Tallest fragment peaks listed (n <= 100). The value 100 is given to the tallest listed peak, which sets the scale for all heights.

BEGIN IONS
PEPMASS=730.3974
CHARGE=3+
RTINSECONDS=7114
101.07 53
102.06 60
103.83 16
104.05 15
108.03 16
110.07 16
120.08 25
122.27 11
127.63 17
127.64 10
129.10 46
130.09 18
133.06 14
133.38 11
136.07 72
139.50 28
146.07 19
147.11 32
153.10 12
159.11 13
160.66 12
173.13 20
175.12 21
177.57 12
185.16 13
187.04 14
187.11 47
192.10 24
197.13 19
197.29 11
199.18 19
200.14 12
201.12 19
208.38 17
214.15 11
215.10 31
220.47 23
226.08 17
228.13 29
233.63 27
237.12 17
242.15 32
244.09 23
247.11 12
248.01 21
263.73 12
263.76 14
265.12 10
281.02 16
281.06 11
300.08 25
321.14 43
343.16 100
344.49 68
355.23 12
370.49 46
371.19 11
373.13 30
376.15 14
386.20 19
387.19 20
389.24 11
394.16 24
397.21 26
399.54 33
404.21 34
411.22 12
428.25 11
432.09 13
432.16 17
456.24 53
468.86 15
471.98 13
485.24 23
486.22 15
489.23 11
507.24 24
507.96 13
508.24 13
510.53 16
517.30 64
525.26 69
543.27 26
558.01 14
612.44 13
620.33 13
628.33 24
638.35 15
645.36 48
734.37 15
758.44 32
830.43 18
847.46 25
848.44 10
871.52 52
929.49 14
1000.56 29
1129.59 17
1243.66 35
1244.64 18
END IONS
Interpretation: YTELLNLVNEEILQLQEK - firm, 99%
PTMs: none
Elemental formula: C98H161N23O33
Theoretical neutral mass: 2188.1627 Da
Matched intensity: 45%
Cleavages seen: 15 of 17
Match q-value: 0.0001
Source protein: Cell division protein FtsA (ftsA, P0ABH2)
Position in protein: 301-318
Neutral mass: 2188.170 Da
Ion assignments: 101.07 [immonium Q] | 102.06 [immonium E] | 129.10 [y1-18] | 130.09 [y1-17] | 136.07 [immonium Y] | 147.11 [y1] | 237.12 [a2] | 247.11 [b2-18] | 265.12 [b2] | 343.16 [VNE internal] | 355.23 [ILQ internal] | 371.19 [LQE internal] | 373.13 [NEE internal] | 376.15 [b3-18] | 386.20 [y3-18] | 387.19 [y3-17] | 394.16 [b3] | 404.21 [y3] | 456.24 [LVNE internal] | 486.22 [NEEI internal] | 489.23 [b4-18] | 507.24 [b4] | 517.30 [y4] | 620.33 [b5] | 628.33 [y5-17] | 645.36 [y5] | 734.37 [b6] | 758.44 [y6] | 830.43 [b7-17] | 847.46 [b7] | 871.52 [y7] | 929.49 [b8-17] | 1000.56 [y8] | 1129.59 [y9] | 1243.66 [y10]

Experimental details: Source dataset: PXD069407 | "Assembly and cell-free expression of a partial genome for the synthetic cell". A multicistronic plasmid carrying several genes relevant to a synthetic cell, forming a partial minimal genome, was expressed in the recombinant PURE cell-free system. The sample: material: cell-free expression reaction (PURE system); time: 16 h at 37 °C; extract: tryptic digest. Peptides were generated by digestion with trypsin. Mass spectrometer: Q Exactive.